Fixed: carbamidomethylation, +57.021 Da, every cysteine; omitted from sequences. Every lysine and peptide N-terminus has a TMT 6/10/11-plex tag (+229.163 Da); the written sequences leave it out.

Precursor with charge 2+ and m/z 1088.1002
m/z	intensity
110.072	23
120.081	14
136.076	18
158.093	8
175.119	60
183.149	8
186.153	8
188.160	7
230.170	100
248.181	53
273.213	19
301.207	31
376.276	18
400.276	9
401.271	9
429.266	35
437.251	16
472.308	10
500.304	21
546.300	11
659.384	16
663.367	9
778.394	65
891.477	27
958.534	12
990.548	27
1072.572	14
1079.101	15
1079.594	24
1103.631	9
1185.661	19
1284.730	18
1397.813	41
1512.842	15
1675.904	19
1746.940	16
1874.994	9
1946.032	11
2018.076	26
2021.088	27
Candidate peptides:
1) AQAYDIVLNGLEIGGGSLR | 0.99
Modifications: only the fixed ones | Chemical formula: C93[13C]4H160N25[15N]O30 | Monoisotopic mass: 2174.1898 Da | Precursor error: -1.8 ppm | Matched intensity: 76% | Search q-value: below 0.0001 | Order not fixed by the main ion series: G10-E12, G14-L18
Peak assignments: 136.076 immonium Y, 158.093 y1-NH3, 175.119 y1, 230.170 tag ion, 273.213 a1, 301.207 b1, 401.271 a2, 429.266 b2, 472.308 a3, 500.304 b3, 546.300 y6, 659.384 y7, 663.367 b4, 778.394 b5, 891.477 b6, 958.534 y10, 990.548 b7, 1072.572 y11, 1079.101 prec-H2O++, 1079.594 prec-NH3++, 1103.631 b8, 1185.661 y12, 1284.730 y13, 1397.813 y14, 1512.842 y15, 1675.904 y16, 1746.940 y17, 1874.994 y18

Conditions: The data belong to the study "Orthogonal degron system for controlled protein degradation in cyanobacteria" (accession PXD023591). Sample from Synechococcus elongatus PCC 7942 = FACHB-805. Acetone precipitation, TFE-assisted reduction/alkylation, trypsin/LysC digestion, C18 StageTip cleanup, TMT labelling and pooling; nanoLC C18 125-min gradient on Q Exactive HF-X, top-15 HCD DDA. Recorded for this sample: strain: PCC 7942; method: TMT labelling, nanoLC-MS/MS Q Exactive HF-X, HCD DDA; mixed conditions: uninduced, 2 h induced, 4 h induced degron system (3 replicates each). The peptides come from proteins digested with trypsin.